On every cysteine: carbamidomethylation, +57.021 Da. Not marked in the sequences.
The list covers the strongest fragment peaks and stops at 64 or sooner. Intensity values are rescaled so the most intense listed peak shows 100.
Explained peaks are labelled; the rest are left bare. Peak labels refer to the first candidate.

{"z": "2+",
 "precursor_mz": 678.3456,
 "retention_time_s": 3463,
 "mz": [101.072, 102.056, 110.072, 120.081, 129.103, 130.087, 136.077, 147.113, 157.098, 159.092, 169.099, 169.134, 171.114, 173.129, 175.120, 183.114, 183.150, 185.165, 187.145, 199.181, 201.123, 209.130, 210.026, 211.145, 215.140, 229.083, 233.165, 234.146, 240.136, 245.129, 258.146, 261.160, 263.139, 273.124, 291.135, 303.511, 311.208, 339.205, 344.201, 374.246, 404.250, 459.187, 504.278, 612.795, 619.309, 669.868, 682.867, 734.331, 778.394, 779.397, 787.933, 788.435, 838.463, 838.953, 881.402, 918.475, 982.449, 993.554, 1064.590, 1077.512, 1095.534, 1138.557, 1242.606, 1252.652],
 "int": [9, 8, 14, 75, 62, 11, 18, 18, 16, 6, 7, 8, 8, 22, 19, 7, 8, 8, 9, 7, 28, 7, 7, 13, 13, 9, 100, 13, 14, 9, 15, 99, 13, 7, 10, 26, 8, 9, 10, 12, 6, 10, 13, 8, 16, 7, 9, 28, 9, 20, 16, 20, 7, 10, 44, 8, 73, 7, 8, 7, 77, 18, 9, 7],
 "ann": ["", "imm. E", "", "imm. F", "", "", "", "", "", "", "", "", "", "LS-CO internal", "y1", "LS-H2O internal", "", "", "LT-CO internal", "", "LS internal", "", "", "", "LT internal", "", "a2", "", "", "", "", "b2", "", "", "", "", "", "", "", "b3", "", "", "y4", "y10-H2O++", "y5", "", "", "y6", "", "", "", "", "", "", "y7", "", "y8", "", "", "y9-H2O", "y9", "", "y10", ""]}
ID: IFLTFDDLSER
Est. probability: 0.99
Chemical formula: C62H94N14O20
Monoisotopic mass: 1354.6769 Da
Mass error: -0.2 ppm
Explained intensity: 56%
Cleavages seen: 8 of 10
Protein: Genetic competence negative regulator (KB449_10785, A0ABT6TF36)
Position in protein: 13-23
Measured neutral mass: 1354.677 Da
Residues the ladder does not order: L8-E10

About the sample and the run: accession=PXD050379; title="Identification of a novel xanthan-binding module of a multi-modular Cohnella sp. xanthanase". Sample source (organism): Cohnella sp. Conditions of this sample: strain: 56 VKM B-36720; genome: JAZDQE000000000; material: culture supernatant (secretome); extract: in-gel tryptic digest. Proteins were cut into peptides with trypsin. Which instrument and fragmentation? Q Exactive HF and HCD.